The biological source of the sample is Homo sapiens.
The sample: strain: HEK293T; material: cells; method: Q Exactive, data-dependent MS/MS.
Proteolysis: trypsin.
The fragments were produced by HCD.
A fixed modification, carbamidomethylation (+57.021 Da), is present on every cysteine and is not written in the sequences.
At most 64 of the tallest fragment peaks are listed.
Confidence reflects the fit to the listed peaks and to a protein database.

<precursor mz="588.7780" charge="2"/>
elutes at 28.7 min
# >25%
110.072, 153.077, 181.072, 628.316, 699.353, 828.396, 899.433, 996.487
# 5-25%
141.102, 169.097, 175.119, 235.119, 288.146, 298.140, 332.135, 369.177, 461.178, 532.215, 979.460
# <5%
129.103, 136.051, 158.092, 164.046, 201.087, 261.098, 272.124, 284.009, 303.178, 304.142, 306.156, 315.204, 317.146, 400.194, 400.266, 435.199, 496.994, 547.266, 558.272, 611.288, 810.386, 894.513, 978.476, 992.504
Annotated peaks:
y1 +R: 175.119
y3 +GA: 303.178
y6 +PNN: 628.316
y7 +A: 699.353
y8 +E: 828.396
y9 +A: 899.433
y10 +P: 996.487
b1 +(carb)-H: 181.072
y1-NH3: 158.092
y4-NH3: 400.194
y6-NH3: 611.288
y8-H2O: 810.386
y10-H2O: 978.476
y10-NH3: 979.460
a1: 153.077
int. PA-CO: 141.102
int. PA: 169.097
int. AE: 201.087
int. AEA: 272.124
int. PAE: 298.140
int. PAEA: 369.177
immonium H: 110.072
Potential peptides:
1. (carb)-HPAEAPNNGAR [99%]
Mods: carbamylation on the N-terminus
Chemical formula: C47H73N19O17
Theoretical neutral mass: 1175.5432 Da
Backbone bonds with an ion: 7 of 10
Organism: Homo sapiens
Residues the ladder does not order: P6-N8, G9-A10